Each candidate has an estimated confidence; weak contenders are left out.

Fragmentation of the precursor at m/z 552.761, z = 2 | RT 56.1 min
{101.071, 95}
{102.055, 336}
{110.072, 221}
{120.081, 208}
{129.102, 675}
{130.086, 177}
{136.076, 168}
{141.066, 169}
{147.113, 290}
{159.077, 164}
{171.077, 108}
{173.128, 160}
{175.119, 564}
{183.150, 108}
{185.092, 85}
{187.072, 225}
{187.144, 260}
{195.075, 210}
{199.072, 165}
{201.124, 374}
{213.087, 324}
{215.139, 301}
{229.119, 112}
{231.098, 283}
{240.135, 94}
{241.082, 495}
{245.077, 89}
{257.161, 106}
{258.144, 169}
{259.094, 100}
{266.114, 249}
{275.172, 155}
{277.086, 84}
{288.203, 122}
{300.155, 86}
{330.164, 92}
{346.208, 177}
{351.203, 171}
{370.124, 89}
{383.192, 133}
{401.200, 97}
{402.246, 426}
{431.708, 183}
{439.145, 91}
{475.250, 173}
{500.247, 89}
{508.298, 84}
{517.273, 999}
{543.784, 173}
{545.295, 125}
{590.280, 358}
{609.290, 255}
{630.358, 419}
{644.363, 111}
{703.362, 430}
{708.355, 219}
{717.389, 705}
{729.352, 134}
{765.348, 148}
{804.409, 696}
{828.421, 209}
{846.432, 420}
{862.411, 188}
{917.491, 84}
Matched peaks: 102.06: a(1), 175.12: y(1), 231.10: a(2), 241.08: b(2)-H2O, 259.09: b(2), 288.20: y(2), 330.16: ESL internal, 370.12: b(3)-H2O, 402.25: y(3), 500.25: y(4)-NH3, 517.27: y(4), 630.36: y(5), 717.39: y(6), 828.42: y(7)-H2O, 846.43: y(7)
Interpretation: EEESLDNIR, 0.99
Elemental formula: C44H73N13O20
Explained intensity: 36%
Bond coverage: 7 of 8
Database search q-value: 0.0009
Source protein: RNA helicase (DPMN_128977, A0A9D4H1T6)
Position in protein: 313-321

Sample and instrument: Sample origin: Dreissena rostriformis bugensis. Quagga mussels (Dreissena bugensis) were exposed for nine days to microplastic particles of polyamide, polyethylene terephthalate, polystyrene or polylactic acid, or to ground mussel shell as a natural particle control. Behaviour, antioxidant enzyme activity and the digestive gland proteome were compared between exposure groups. Digestive gland lysed in urea/thiourea/CHAPS buffer, sonicated, reduced, alkylated and trypsin-digested in solution; nano-LC on PepMap C18 (50 cm) with 170 min gradient; Q Exactive HF-X data-dependent acquisition, top 15. Sample conditions: material: digestive gland. Enzyme: trypsin. The data come from Q Exactive HF-X.